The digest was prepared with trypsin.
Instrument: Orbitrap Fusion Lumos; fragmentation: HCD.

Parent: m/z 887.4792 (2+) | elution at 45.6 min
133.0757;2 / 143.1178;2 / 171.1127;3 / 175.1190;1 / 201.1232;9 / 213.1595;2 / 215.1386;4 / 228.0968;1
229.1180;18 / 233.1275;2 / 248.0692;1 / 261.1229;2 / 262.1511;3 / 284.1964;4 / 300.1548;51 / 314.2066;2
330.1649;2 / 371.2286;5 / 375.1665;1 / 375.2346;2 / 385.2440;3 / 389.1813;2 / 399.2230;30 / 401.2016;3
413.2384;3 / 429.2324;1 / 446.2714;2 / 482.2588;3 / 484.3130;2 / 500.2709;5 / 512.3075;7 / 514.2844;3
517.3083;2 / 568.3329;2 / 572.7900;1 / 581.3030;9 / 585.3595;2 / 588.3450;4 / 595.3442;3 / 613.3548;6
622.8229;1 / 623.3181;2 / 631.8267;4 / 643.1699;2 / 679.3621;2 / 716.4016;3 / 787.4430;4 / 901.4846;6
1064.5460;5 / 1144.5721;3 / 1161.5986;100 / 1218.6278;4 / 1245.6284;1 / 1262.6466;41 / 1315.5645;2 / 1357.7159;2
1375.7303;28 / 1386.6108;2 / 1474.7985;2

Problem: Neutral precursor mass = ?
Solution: The calculation (m/z − 1.00728) × 2 returns 1772.944 Da.

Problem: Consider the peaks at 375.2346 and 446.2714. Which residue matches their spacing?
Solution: Gap of 71.0368 observed, consistent with residue mass 71.0371 for alanine (A).

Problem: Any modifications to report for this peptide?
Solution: No, none.

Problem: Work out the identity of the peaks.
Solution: 1161.5986 y11; 300.1548 b3; 1262.6466 y12; 399.2230 b4; 1375.7303 y13; 229.1180 b2; 201.1232 a2; 581.3030 y11^2+; 512.3075 b5; 613.3548 b6; 901.4846 y9; 371.2286 a4; 1064.5460 y10; 215.1386 int(LT); 284.1964 int(IAV); 631.8267 y12^2+; 588.3450 y6; 787.4430 y8; 716.4016 y7; 171.1127 int(AV); 262.1511 y2; 595.3442 b6-H2O; 1144.5721 y11-NH3; 385.2440 int(AVLT); 213.1595 int(VL); 1357.7159 y13-H2O; 375.2346 y3; 143.1178 int(AV-CO); 446.2714 y4; 1474.7985 y14; 517.3083 y5; 314.2066 int(VLT); 679.3621 y13-H2O^2+; 585.3595 a6; 233.1275 int(PY-CO); 261.1229 int(PY); 623.3181 y12-NH3^2+; 484.3130 a5; 1245.6284 y12-NH3; 622.8229 y12-H2O^2+; 572.7900 y11-NH3^2+; 175.1190 y1; 375.1665 int(PYN)

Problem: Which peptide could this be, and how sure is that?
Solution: DIAVLTPYNAQAAAISR
P(correct): 0.99